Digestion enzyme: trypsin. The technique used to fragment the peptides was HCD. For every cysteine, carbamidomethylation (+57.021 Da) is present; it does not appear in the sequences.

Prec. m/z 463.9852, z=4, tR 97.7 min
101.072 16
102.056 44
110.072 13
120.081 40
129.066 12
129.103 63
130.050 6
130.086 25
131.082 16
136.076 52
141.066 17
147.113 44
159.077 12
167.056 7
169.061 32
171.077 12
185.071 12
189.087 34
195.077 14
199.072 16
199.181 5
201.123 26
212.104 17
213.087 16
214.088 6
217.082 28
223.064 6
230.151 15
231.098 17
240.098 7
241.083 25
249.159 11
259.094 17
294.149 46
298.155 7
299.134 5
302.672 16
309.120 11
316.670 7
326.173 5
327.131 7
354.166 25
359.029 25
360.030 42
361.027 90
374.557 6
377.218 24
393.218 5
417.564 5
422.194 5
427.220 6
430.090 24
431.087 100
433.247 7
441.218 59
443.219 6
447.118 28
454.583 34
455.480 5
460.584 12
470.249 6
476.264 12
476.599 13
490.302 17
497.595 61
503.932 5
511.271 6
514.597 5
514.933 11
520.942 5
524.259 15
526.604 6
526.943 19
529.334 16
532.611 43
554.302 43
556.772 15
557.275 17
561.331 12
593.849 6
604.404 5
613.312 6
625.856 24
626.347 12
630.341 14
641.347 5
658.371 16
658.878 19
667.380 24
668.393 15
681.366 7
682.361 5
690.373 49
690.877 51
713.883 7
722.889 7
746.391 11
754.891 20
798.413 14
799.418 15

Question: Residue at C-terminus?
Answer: K, lysine.

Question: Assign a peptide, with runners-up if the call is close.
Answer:
- EGASEEEIRLSKMVM(ox)K (0.95)

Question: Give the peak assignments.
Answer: 129.103: y1-H2O, 690.877: y11²⁺ M+1, 690.373: y11²⁺, 294.149: y2, 147.113: y1, 102.056: a1, 532.611: y13³⁺, 169.061: b2-H2O, 130.086: y1-NH3, 625.856: y10²⁺, 754.891: y12²⁺, 658.878: y11-CH4SO²⁺ M+1, 658.371: y11-CH4SO²⁺, 529.334: y9-CH4SO²⁺, 230.151: y2-CH4SO, 524.259: y4, 798.413: y13²⁺, 561.331: y9²⁺, 159.077: a2, 460.584: y11³⁺, 746.391: y12-NH3²⁺, 681.366: y11-H2O²⁺, 240.098: b3-H2O, 327.131: b4-H2O, 374.557: y9³⁺, 393.218: y3

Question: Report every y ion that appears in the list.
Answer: y1, y2, y3, y4, y9, y10, y11, y12 and y13.

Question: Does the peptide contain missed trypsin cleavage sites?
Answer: 2 missed, following R9 and K12.

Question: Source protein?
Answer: Liver carboxylesterase 1 (CES1, P23141), residues 483 to 498.